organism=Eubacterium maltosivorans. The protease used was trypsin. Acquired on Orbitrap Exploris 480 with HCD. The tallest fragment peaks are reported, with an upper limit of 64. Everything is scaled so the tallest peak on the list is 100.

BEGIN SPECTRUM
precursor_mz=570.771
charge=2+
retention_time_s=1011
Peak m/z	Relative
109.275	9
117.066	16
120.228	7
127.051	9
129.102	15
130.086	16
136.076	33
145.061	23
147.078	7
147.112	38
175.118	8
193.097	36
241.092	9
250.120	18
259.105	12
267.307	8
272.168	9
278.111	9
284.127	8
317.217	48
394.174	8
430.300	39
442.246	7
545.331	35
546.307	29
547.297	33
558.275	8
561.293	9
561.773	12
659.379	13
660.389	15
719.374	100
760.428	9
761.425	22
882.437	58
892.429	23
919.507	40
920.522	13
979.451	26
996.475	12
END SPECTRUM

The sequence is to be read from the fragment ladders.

The uncharged mass of the precursor at m/z 570.771 (2+) is 1139.527 Da.

From the C-terminus, the y series, with water plus one proton (19.018) as its origin:
y1 147.112: +128.094 = K
y3 317.217: +170.105 = maybe A + V, or G + L/I; order not shown
y4 430.300: +113.083 = L/I
y5 545.331: +115.031 = D
y? 719.374: +174.043 = maybe A + C; order not shown
y? 882.437: +163.063 = Y
y? 996.475: +114.038 = N
From the final y ion to the full peptide (MH+): 144.06 = maybe G + S; order not shown

Here is the b series, read from the N-terminus and starting from a proton (1.007):
b2 145.061: +144.054 = maybe G + S; order not shown
b3 259.105: +114.044 = N

Putting the steps together: [144.054]NY[174.043]DL[170.105]K. This is not a full sequence. L is written for L/I.

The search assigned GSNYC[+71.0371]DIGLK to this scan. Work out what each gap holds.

Gap 144.054 -> GS (144.053)
Gap 174.043 -> C[+71.0371] (174.046)
Gap 170.105 -> GL (170.106)
Calculated mass 1139.528 Da; observed 1139.527 Da.

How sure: 0.90
Assigned peaks: 117.066 (a2); 127.051 (b2-H2O); 129.102 (y1-H2O); 130.086 (y1-NH3); 136.076 (Imm-Y); 145.061 (b2); 147.112 (y1); 241.092 (b3-H2O); 250.120 (NY-CO internal); 259.105 (b3); 278.111 (NY internal); 317.217 (y3); 430.300 (y4); 545.331 (y5); 561.773 (precursor-H2O^2); 719.374 (y6); 882.437 (y7); 979.451 (y8-NH3); 996.475 (y8)